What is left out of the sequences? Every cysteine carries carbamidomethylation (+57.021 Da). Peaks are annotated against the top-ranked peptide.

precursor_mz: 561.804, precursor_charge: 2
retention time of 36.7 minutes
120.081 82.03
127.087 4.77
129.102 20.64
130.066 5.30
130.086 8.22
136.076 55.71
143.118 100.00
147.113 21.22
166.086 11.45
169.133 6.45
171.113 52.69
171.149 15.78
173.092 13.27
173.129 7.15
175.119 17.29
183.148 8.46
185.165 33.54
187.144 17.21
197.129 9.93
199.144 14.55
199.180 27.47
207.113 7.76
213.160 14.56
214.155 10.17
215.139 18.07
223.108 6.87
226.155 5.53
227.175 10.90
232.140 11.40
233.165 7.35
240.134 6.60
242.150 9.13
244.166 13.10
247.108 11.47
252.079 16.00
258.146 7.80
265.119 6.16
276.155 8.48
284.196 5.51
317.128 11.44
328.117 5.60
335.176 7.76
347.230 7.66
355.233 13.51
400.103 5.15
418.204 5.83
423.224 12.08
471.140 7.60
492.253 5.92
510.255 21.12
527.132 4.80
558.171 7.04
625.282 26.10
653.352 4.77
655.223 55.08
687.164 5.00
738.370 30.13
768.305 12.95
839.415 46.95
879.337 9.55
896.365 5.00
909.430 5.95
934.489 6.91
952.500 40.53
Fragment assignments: 147.113 is y1 +K | 276.155 is y2 +E | 423.224 is y3 +F | 510.255 is y4 +S | 625.282 is y5 +N[Deamidated] | 738.370 is y6 +I | 839.415 is y7 +T | 952.500 is y8 +L | 171.113 is b2 +AV | 284.196 is b3 +L | 129.102 is y1-H2O | 130.086 is y1-NH3 | 258.146 is y2-H2O | 934.489 is y8-H2O | 143.118 is a2 | 185.165 is internal VL-CO | 187.144 is internal LT-CO | 197.129 is internal LT-H2O | 213.160 is internal VL | 215.139 is internal LT | 120.081 is immonium F
Peptide: AVLTIN[Deamidated]SFEK - about even, 50%; else AVLTLN[Deamidated]SFEK - about even, 50%
The I/L forms fit the peaks equally well.

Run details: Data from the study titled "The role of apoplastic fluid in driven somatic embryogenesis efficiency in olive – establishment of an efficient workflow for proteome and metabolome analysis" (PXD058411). Sample from Olea europaea subsp. europaea. Cleaved with trypsin. The instrument used was Orbitrap Exploris 240.